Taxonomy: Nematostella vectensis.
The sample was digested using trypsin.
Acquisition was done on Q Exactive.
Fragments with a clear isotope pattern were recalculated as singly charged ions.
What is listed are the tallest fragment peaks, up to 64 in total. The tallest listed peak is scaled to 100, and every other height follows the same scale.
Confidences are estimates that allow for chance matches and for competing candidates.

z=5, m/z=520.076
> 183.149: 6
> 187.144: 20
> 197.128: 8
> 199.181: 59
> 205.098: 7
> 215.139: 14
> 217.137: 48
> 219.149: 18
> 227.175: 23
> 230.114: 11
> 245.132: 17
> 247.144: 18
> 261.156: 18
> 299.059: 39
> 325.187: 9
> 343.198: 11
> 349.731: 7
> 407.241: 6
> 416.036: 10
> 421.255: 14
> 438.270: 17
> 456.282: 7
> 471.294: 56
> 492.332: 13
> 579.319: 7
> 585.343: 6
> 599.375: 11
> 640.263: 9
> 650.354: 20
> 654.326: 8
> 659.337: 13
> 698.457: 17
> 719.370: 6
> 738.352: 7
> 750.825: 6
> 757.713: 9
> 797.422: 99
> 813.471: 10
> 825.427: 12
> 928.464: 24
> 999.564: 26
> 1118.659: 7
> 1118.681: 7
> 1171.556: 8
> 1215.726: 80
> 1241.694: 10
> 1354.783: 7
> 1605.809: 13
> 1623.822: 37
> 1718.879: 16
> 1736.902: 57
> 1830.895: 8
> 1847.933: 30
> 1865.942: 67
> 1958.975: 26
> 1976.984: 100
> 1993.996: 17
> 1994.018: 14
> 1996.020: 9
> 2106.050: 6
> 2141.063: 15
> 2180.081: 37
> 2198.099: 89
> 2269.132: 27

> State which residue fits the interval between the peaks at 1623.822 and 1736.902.
gap=113.080; residue=leucine or isoleucine (L/I); residue mass=113.084

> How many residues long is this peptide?
It contains 22 residues.

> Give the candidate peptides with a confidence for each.
LLTAGFQELSERDHWDVKPLNK [high]

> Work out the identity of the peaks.
int LT-CO at 187.144, int LT-H2O at 197.128, a2 at 199.181, int GF at 205.098, int LT at 215.139, b2 at 227.175, int TAG at 230.114, y2 at 261.156, int PLN at 325.187, int DVK at 343.198, y6^2+ at 349.731, y7^2+ at 407.241, b5-H2O at 438.270, b5 at 456.282, y4 at 471.294, b6-H2O at 585.343, y6 at 698.457, y7 at 813.471, y8 at 999.564, y13-H2O at 1605.809, y13 at 1623.822, y14-H2O at 1718.879, y14 at 1736.902, y15-H2O at 1847.933, y15 at 1865.942, y16-NH3 at 1976.984, y16 at 1994.018, y17 at 2141.063, y18-H2O at 2180.081, y18 at 2198.099, y19 at 2269.132

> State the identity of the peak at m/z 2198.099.
For m/z 2198.099, the assignment is y18: the last 18 residues (GFQELSERDHWDVKPLNK), charge 1+.